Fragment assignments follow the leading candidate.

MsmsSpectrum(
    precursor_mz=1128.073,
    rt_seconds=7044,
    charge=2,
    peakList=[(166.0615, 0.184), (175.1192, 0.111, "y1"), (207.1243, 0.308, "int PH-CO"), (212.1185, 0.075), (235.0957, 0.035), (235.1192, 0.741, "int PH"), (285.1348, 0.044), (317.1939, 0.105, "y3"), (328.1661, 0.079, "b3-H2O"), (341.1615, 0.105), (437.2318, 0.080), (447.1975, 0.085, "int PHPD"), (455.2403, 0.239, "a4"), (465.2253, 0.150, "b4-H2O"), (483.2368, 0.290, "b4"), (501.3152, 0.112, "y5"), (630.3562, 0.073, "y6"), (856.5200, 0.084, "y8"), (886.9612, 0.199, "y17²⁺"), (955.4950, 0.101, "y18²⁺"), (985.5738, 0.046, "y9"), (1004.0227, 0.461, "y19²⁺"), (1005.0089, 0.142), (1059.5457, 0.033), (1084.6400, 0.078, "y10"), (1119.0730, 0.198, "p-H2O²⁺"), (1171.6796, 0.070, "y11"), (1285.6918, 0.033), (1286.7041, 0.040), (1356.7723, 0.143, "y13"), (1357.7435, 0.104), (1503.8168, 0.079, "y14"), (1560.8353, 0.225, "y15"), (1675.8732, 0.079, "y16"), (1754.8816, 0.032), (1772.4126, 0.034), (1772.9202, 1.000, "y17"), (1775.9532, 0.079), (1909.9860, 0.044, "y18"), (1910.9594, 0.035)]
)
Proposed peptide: FTPHPDGFANSVELIEAIAAR (very high, 99%)
Modifications: none
Bond coverage: 15 of 20
Measured neutral mass: 2254.131 Da

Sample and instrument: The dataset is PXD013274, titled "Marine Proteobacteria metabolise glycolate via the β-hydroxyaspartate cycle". Sample from Paracoccus denitrificans PD1222. Conditions of this sample: strain: PD1222; material: cells; time: mid-exponential phase; extract: SDS lysate, tryptic peptides (SP3). Digest: trypsin. Instrument = Q Exactive.